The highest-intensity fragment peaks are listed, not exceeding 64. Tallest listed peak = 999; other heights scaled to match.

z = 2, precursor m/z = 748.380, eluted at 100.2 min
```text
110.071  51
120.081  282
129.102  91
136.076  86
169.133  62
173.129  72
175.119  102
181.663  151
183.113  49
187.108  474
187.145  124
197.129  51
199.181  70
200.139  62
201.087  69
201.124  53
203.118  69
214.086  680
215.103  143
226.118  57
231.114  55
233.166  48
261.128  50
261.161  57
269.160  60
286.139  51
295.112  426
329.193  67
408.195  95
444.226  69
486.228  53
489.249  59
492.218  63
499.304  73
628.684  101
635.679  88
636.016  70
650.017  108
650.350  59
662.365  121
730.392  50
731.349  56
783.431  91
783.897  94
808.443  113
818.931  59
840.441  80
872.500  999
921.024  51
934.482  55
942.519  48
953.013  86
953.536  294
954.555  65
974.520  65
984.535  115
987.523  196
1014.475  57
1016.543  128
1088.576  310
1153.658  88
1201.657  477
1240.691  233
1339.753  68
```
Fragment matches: {"175.119": "y1+ +R", "329.193": "y3+ +GP", "499.304": "y5+ +GL", "662.365": "y6+ +Y", "872.500": "y8+ +PI", "987.523": "y9+ +D", "1088.576": "y10+ +T", "1201.657": "y11+ +L", "295.112": "b2+ +FM[Oxidation]", "408.195": "b3+ +L", "231.114": "b2-CH4SO+", "120.081": "immonium F", "136.076": "immonium Y"}
Possible identities:
* FM[Oxidation]LTDPIYGLGPR	90%
PTMs: oxidation on M2
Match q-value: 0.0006
Source protein: Uncharacterized protein Rv2581c (Rv2581c, P9WMW3)
Protein positions: 85-97
Precursor neutral mass: 1494.745 Da
Stretches of unproven order: F1-M2, P6-I7, G9-L10, G11-P12

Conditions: The sample is from Mycobacterium tuberculosis H37Rv. Protein cleavage by trypsin. Instrument used: Orbitrap Eclipse.